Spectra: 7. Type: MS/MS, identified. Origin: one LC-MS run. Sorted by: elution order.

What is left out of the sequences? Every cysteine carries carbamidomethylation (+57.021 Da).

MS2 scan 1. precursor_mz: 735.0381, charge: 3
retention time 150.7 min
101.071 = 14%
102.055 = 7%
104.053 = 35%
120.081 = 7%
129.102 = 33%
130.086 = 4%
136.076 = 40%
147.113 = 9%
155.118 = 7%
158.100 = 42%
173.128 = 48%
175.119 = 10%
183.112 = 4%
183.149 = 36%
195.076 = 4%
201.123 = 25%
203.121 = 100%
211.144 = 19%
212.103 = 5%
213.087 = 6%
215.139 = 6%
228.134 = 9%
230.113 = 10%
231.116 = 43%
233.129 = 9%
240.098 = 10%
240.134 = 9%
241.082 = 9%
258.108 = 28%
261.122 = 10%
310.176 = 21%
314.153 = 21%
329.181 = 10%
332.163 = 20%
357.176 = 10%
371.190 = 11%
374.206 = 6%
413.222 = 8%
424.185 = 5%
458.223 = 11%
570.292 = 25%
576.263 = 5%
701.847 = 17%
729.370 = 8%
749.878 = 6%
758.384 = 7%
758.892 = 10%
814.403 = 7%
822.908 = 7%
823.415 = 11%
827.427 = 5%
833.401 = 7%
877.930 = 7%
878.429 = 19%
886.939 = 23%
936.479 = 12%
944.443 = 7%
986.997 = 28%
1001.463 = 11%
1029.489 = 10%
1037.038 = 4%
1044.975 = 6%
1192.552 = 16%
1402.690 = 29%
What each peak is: 101.07 immonium Q | 102.06 immonium E | 104.05 immonium M | 129.10 y1-H2O | 130.09 y1-NH3 | 136.08 immonium Y | 147.11 y1 | 173.13 internal-VT-CO | 183.11 internal-VT-H2O | 183.15 internal-LP-CO | 201.12 internal-VT | 203.12 a2 | 211.14 internal-LP | 228.13 internal-VQ | 230.11 internal-QE-CO | 231.12 b2 | 233.13 internal-PY-CO | 240.10 internal-QE-H2O | 258.11 internal-QE | 261.12 internal-PY | 310.18 y2 | 314.15 b3-H2O | 329.18 internal-TVQ | 332.16 b3 | 357.18 internal-VQE | 371.19 internal-QEL | 374.21 internal-PIY | 413.22 b4-H2O | 424.19 internal-PYY | 458.22 internal-TVQE | 570.29 y4 | 576.26 internal-PIYSD | 701.85 y11^2 | 749.88 y12-NH3^2 | 758.38 y12^2 | 758.89 y12^2 13C | 814.40 y13-NH3^2 | 822.91 y13^2 | 823.42 y13^2 13C | 827.43 y6 | 877.93 y14-H2O^2 | 878.43 y14-NH3^2 | 886.94 y14^2 | 936.48 y15^2 | 987.00 y16^2 | 1029.49 y8 | 1192.55 y9 | 1402.69 y11
Peptide: MVTVQELPIYSDEKPYYK
Certainty: high, 99%
Elemental formula: C102H155N21O31S
Share of listed intensity explained: 85%

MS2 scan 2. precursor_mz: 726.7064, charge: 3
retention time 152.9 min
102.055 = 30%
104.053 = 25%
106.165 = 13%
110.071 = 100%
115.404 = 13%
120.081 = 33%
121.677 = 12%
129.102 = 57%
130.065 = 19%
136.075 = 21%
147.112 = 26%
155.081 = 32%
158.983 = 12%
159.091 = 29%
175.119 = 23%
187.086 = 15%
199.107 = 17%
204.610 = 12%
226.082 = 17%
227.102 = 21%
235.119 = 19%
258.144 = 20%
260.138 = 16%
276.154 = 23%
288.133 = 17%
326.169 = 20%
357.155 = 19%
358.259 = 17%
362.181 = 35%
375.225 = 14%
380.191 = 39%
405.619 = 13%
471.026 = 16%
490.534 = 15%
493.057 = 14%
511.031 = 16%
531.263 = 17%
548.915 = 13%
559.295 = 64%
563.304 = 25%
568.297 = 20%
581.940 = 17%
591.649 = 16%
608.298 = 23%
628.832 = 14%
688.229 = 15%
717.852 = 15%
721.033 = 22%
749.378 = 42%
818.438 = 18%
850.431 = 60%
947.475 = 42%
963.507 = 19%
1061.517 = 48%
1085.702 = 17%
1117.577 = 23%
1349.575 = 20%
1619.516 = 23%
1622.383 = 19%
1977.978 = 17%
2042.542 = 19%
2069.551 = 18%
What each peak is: 102.06 a1 | 110.07 immonium H | 129.10 y1-H2O | 130.07 y2-NH3^2 | 147.11 y1 | 155.08 internal-PG | 159.09 immonium W | 199.11 internal-PE-CO | 227.10 internal-PE | 235.12 internal-HP | 258.14 y2-H2O | 260.14 internal-TW-CO | 276.15 y2 | 288.13 internal-TW | 326.17 internal-PEV | 362.18 b3-H2O | 375.23 y3 | 380.19 b3 | 531.26 b9^2 | 559.30 y10^2 | 563.30 y5 | 568.30 internal-PEVLE | 608.30 b11^2 | 721.03 prec-NH3^3 | 749.38 y6 | 818.44 b7 | 850.43 y7 | 947.48 b8 | 963.51 y8 | 1061.52 b9 | 1117.58 y10
Peptide: ELHPEVLENPGITWSTVEK
Certainty: high, 99%
Elemental formula: C98H152N24O32
Share of listed intensity explained: 64%

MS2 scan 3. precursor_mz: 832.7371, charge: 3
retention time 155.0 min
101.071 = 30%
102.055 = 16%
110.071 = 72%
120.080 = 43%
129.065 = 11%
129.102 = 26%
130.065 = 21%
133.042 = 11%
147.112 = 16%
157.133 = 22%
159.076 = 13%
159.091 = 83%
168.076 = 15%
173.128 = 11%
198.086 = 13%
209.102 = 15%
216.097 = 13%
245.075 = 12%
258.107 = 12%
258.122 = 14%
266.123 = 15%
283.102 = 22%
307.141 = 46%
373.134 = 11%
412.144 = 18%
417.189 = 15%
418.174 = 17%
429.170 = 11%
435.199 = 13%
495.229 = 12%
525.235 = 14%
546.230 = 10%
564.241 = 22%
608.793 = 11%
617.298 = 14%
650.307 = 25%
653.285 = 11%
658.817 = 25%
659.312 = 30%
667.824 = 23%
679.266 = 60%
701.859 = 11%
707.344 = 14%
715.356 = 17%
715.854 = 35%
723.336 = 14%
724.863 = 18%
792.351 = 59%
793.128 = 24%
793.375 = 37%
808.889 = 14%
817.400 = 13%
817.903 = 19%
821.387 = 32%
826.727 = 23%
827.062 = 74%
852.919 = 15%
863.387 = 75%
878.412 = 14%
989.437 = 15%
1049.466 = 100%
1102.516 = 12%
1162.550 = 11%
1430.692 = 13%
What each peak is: 101.07 a1 | 102.06 immonium E | 110.07 immonium H | 129.10 y1-H2O | 133.04 immonium C(cam) | 147.11 y1 | 159.09 immonium W | 168.08 b2-H2O | 198.09 internal-NT-H2O | 209.10 internal-AH | 216.10 internal-NT | 245.08 internal-DE | 258.11 internal-EQ | 258.12 internal-WA | 266.12 internal-HQ | 283.10 b3-NH3 | 307.14 y2 | 373.13 internal-DEQ | 412.14 b4-NH3 | 417.19 y3-H2O | 418.17 y3-NH3 | 429.17 b4 | 435.20 y3 | 525.24 y8^2 | 546.23 y4-H2O | 564.24 y4 | 617.30 b11^2 | 653.29 b6-NH3 | 658.82 b12-H2O^2 | 659.31 b12-NH3^2 | 667.82 b12^2 | 679.27 y5 | 715.36 b13-H2O^2 | 715.85 b13-NH3^2 | 723.34 b7-H2O | 792.35 y6 | 808.89 b14-NH3^2 | 817.40 b14^2 | 817.90 b14^2 13C | 826.73 prec-H2O^3 | 827.06 prec-NH3^3 | 852.92 b15^2 | 863.39 y7 | 878.41 b8 | 989.44 b9-NH3 | 1049.47 y8 | 1102.52 b10-NH3 | 1162.55 y9 | 1430.69 b13-NH3
Peptide: QGNEQLAHQLNTLWAIDEQCK
Certainty: high, 99%
Elemental formula: C106H166N32O36S
Share of listed intensity explained: 80%

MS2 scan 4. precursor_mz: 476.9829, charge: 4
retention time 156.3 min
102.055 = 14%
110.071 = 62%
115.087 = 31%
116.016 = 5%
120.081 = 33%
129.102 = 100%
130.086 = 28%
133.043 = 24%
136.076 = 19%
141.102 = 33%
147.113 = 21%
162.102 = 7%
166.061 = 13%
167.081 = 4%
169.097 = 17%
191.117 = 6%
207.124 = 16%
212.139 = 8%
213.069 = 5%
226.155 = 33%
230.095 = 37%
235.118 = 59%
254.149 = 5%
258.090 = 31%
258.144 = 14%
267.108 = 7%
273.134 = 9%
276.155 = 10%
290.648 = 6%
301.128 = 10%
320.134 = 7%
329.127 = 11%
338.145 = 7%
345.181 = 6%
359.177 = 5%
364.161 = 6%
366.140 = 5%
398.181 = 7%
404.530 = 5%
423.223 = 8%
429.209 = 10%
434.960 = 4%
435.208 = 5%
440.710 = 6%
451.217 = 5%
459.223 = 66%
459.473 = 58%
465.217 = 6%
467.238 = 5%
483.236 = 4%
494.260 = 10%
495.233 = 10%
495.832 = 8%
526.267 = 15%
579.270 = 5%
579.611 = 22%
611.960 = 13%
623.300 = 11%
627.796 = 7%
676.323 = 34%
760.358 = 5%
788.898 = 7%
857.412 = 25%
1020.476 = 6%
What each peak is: 102.06 immonium E | 110.07 immonium H | 120.08 immonium F | 129.10 y1-H2O | 130.09 y1-NH3 | 133.04 immonium C(cam) | 136.08 immonium Y | 141.10 a2 | 147.11 y1 | 169.10 b2 | 207.12 internal-PH-CO | 226.16 internal-PK | 230.10 internal-PC-CO | 235.12 internal-PH | 258.09 internal-PC | 258.14 y2-H2O | 267.11 internal-HE | 276.16 y2 | 301.13 a3 | 320.13 internal-HEA-H2O | 329.13 b3 | 338.15 internal-HEA | 364.16 internal-PHE | 398.18 internal-PHY | 423.22 y3 | 429.21 y7^2 | 434.96 y14^4 | 435.21 y14^4 13C | 451.22 y11^3 | 459.22 y15^4 | 459.47 y15^4 13C | 483.24 internal-PCPK | 494.26 y4 | 495.23 internal-PPHY | 526.27 y13^3 | 579.27 y9^2 | 579.61 y14^3 | 611.96 y15^3 | 623.30 y5 | 627.80 y10^2 | 676.32 y11^2 | 760.36 y6 | 788.90 y13^2 | 857.41 y7 | 1020.48 y8
Peptide: APCPKPPHYPHEAFEK
Certainty: high, 99%
Elemental formula: C88H125N23O23S
Share of listed intensity explained: 87%

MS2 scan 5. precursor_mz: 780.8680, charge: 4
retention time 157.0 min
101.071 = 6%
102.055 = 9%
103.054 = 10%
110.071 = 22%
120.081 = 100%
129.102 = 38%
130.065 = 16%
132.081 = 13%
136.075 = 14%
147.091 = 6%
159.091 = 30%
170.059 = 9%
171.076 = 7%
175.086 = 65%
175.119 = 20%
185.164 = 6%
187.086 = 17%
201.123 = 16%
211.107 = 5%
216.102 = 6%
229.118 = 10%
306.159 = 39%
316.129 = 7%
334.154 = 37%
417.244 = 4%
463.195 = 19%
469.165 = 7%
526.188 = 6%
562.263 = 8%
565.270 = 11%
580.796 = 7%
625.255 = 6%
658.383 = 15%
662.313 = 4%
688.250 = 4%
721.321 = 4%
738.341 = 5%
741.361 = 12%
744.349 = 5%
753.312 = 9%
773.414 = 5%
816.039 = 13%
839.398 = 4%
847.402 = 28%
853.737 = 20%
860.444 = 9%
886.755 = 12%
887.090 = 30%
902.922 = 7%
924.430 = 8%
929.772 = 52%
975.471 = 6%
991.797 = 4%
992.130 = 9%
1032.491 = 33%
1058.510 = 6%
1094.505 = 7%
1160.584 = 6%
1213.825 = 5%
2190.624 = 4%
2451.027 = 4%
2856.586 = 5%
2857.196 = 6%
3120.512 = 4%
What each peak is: 101.07 immonium Q | 102.06 immonium E | 110.07 immonium H | 120.08 immonium F | 136.08 immonium Y | 159.09 immonium W | 175.12 y1 | 201.12 internal-IS | 211.11 internal-EV-H2O | 229.12 internal-EV | 306.16 a2 | 316.13 internal-WE | 334.15 b2 | 417.24 y3 | 463.20 b3 | 469.17 internal-SDEH | 562.26 b4 | 565.27 y15^3 | 580.80 y10^2 | 658.38 y5 | 662.31 internal-PDGTYK | 741.36 y13^2 | 773.41 y6 | 816.04 y22^3 | 847.40 y15^2 | 853.74 y23^3 | 860.44 y7 | 886.76 y24^3 | 887.09 y24^3 13C | 902.92 y16-NH3^2 | 929.77 y25^3 | 975.47 y8 | 991.80 y26^3 | 992.13 y26^3 13C | 1032.49 y9 | 1160.58 y10
Peptide: FWEVISDEHGVQPDGTYKGDSDLQIER
Certainty: high, 99%
Elemental formula: C137H202N36O48
Share of listed intensity explained: 69%

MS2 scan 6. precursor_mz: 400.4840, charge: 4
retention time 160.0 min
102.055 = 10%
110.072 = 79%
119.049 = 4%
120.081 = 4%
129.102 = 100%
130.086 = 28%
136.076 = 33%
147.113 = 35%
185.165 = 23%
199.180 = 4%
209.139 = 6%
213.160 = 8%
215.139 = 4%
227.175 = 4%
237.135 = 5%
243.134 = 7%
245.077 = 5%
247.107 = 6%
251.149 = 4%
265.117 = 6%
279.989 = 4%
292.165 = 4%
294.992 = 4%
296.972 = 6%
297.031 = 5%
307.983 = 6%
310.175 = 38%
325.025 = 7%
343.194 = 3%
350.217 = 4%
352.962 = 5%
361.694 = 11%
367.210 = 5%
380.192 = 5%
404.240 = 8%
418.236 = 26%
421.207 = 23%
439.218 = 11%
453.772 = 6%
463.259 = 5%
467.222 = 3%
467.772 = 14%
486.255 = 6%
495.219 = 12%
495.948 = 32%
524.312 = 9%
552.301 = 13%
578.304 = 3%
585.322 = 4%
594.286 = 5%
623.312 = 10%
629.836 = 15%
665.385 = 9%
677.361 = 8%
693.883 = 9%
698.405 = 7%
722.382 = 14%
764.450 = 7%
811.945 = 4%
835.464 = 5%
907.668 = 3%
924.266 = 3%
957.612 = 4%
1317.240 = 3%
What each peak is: 102.06 immonium E | 110.07 immonium H | 129.10 y1-H2O | 130.09 y1-NH3 | 136.08 immonium Y | 147.11 y1 | 185.17 a2 | 199.18 internal-II-CO | 209.14 internal-HV-CO | 213.16 b2 | 215.14 internal-EL-CO | 227.18 internal-II | 237.14 internal-HV | 243.13 internal-EL | 245.08 internal-DE | 251.15 internal-LH | 292.17 y2-H2O | 310.18 y2 | 350.22 internal-LHV | 380.19 internal-ELH | 418.24 b7^2 | 421.21 y3-H2O | 439.22 y3 | 467.77 b8^2 | 486.26 internal-KDEL | 495.22 internal-DELH | 495.95 y12^3 | 524.31 b9^2 | 552.30 y4 | 585.32 b5 | 629.84 y10^2 | 665.39 y5 | 693.88 y11^2 | 698.41 b6 | 764.45 y6 | 835.46 b7
Peptide: IVKDELHVIIEYK
Certainty: high, 99%
Elemental formula: C75H123N17O21
Share of listed intensity explained: 79%

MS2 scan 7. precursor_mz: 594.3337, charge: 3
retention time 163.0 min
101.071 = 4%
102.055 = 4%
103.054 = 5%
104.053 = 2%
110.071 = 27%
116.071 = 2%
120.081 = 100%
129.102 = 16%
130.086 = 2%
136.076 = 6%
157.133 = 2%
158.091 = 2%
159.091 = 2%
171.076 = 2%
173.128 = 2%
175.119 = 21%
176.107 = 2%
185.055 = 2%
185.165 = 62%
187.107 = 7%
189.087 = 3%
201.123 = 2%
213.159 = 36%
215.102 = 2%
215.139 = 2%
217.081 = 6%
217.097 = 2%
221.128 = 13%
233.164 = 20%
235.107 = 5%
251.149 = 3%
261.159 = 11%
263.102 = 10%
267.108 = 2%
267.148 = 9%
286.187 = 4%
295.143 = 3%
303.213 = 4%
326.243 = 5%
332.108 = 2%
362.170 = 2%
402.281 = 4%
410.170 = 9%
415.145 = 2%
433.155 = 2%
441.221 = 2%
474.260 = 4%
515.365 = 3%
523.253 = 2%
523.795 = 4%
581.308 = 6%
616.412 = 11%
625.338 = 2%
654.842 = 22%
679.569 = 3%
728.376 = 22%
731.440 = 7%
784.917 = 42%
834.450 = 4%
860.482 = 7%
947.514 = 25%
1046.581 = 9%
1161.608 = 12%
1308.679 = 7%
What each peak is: 102.06 immonium E | 120.08 immonium F | 158.09 y1-NH3 | 175.12 y1 | 185.17 a2 | 187.11 internal-VS | 189.09 internal-SE-CO | 213.16 b2 | 215.10 internal-DV | 215.14 internal-TL | 217.08 internal-SE | 233.16 internal-LF-CO | 235.11 internal-FD-CO | 261.16 internal-LF | 263.10 internal-FD | 267.15 internal-FF-CO | 286.19 y2-NH3 | 295.14 internal-FF | 303.21 y2 | 326.24 b3 | 332.11 internal-SED | 362.17 internal-FDV | 402.28 y3 | 410.17 internal-FFD | 433.16 internal-SEDT | 474.26 y8^2 | 515.37 y4 | 523.25 internal-LFFD | 523.80 y9^2 | 581.31 y10^2 | 616.41 y5 | 654.84 y11^2 | 728.38 y12^2 | 731.44 y6 | 784.92 y13^2 | 834.45 y14^2 | 860.48 y7 | 947.51 y8 | 1046.58 y9 | 1161.61 y10 | 1308.68 y11
Peptide: LVLFFDVSEDTLVKR
Certainty: high, 99%
Elemental formula: C83H133N19O24
Share of listed intensity explained: 83%

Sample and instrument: Organism(s): Brugia malayi. Conditions of this sample: material: whole worms; time: adult male; treatment: PNGase F deglycosylation in 18O water; extract: total tryptic peptides (no enrichment). Proteins were proteolysed with trypsin. Which instrument? Q Exactive.